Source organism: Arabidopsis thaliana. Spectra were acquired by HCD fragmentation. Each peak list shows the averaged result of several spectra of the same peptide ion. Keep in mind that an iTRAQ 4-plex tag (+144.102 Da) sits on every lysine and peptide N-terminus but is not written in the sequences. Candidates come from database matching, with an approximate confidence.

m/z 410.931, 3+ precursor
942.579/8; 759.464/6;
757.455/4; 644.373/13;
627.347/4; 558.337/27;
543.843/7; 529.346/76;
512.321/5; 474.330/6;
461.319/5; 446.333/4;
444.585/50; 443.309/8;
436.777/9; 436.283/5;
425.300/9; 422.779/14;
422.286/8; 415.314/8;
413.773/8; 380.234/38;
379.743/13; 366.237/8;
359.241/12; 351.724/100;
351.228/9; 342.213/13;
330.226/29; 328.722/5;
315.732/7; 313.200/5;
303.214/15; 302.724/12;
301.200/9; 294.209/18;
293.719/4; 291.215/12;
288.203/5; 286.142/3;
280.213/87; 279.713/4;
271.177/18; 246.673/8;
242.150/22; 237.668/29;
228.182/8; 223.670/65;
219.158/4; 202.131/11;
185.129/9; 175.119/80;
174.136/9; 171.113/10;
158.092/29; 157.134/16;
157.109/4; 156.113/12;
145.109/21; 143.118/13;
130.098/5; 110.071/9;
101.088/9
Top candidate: GKLN(+0.98)GIALR [almost certain]
Molecular formula: C49[13C]6H99N15[15N]2O14; Calculated mass: 1229.7699 Da; Residues the ladder does not order: none
Peaks accounted for: {"internal GI-CO": 143.118, "whole tag": 145.109, "y(1)-H2O": 157.109, "internal IA-CO": 157.134, "y(1)-NH3": 158.092, "internal GI": 171.113, "a(1)": 174.136, "y(1)": 175.119, "internal IA": 185.129, "b(1)": 202.131, "b(2)²⁺": 237.668, "internal GIA": 242.150, "y(2)-NH3": 271.177, "internal LN(+0.98)G": 286.142, "y(2)": 288.203, "b(3)²⁺": 294.209, "y(3)-NH3": 342.213, "b(4)²⁺": 351.724, "y(3)": 359.241, "b(5)²⁺": 380.234, "b(6)²⁺": 436.777, "a(2)": 446.333, "b(2)": 474.330, "y(5)-NH3": 512.321, "y(5)": 529.346, "internal KLN(+0.98)G": 558.337, "y(6)-NH3": 627.347, "y(6)": 644.373, "y(7)": 757.455, "b(5)": 759.464}